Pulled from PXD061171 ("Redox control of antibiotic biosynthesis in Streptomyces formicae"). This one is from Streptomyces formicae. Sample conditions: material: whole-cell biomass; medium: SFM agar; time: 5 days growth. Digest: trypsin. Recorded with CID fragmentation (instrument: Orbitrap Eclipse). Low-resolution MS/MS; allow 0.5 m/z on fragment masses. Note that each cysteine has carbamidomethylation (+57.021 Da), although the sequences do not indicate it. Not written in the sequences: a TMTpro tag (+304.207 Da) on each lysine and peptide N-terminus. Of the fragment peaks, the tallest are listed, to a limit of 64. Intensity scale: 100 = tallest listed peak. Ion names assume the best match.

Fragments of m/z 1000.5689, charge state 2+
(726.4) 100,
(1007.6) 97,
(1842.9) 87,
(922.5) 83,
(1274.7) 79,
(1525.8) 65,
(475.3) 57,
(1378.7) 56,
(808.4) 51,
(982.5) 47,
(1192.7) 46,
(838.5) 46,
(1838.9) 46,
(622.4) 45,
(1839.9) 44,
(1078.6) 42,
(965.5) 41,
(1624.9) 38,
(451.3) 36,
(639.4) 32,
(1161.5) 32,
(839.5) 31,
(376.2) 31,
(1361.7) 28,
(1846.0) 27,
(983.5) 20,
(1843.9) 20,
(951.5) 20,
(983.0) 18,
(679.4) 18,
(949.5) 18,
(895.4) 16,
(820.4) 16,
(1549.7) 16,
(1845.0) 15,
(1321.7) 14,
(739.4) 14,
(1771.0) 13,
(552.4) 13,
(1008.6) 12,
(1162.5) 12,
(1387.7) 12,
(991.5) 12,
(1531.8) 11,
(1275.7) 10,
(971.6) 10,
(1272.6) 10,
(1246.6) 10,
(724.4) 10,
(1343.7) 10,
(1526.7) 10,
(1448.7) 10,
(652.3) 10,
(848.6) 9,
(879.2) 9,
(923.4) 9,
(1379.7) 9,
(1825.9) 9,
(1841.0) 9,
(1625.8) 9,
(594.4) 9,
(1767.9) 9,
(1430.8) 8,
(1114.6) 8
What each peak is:
- 451.3: y1
- 552.4: y2
- 639.4: y3
- 726.4: y4
- 1007.6: y7
- 1078.6: y8
- 1192.7: y9
- 1321.7: y10
- 1378.7: y11
- 1525.8: y12
- 1624.9: y13
- 376.2: b1
- 475.3: b2
- 622.4: b3
- 679.4: b4
- 808.4: b5
- 922.5: b6
- 1161.5: b9
- 1274.7: b10
- 1361.7: b11
- 1448.7: b12
- 1549.7: b13
- 1343.7: b11-H2O
- 1430.8: b12-H2O
- 1531.8: b13-H2O
- 594.4: a3
- 1246.6: a10
- 991.5: p-H2O++
- 923.4: b6 13C
- 1008.6: y7 13C
- 1162.5: b9 13C
- 1275.7: b10 13C
- 1379.7: y11 13C
- 1526.7: y12 13C
- 1625.8: y13 13C
Top hit: AVFGENAPAISSTK (prob. 0.99)
Formula: C77[13C]14H148N18[15N]4O27; Monoisotopic mass: 1999.1235 Da; Intensity explained: 64%; Bond coverage: 12 of 13; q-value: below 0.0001; Protein's organism: Streptomyces formicae